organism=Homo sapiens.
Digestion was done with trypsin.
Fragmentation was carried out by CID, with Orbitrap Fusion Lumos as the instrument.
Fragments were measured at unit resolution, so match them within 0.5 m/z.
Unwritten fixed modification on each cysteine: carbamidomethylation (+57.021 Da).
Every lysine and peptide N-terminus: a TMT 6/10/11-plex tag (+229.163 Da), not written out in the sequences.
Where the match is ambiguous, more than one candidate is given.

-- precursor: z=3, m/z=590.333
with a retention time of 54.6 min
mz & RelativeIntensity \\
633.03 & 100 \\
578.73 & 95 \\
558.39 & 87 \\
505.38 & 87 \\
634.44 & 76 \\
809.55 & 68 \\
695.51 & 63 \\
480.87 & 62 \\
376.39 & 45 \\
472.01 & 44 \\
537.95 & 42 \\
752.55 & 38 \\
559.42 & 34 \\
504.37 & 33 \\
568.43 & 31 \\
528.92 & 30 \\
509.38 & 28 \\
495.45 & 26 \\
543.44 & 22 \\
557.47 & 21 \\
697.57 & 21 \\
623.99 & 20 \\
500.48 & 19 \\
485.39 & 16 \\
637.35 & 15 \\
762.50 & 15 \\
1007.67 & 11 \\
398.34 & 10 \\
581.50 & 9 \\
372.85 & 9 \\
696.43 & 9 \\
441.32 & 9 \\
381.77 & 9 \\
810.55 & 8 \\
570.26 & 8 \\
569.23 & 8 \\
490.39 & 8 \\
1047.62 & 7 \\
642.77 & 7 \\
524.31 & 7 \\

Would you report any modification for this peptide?
None.

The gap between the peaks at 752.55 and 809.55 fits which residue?
The residue mass of glycine (G) is 57.02, which matches the gap of 57.00.

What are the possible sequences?
PASPIGGPTQEEK
Probability: 0.99

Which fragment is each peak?
m/z 376.39: y1
m/z 381.77: y4 2+
m/z 398.34: b2
m/z 480.87: y6 2+
m/z 485.39: b3
m/z 495.45: b9-H2O 2+
m/z 500.48: y7-H2O 2+
m/z 504.37: b9 2+
m/z 505.38: y2
m/z 509.38: y7 2+
m/z 528.92: y8-H2O 2+
m/z 537.95: y8 2+
m/z 568.43: b10 2+
m/z 623.99: b11-H2O 2+
m/z 633.03: b11 2+
m/z 634.44: y3
m/z 642.77: y10 2+
m/z 695.51: b5
m/z 696.43: b5 isotope
m/z 697.57: b12 2+
m/z 752.55: b6
m/z 762.50: y4
m/z 809.55: b7
m/z 810.55: b7 isotope
m/z 1007.67: b9

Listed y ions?
y1, y2, y3, y4, y6, y7, y8 and y10.

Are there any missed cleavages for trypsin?
No site was missed.

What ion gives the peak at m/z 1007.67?
The peak at m/z 1007.67 comes from b9, that is, the first 9 residues (PASPIGGPT), charge 1+.

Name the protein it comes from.
E1A-binding protein p400 (EP400, Q96L91), residues 1730 to 1742.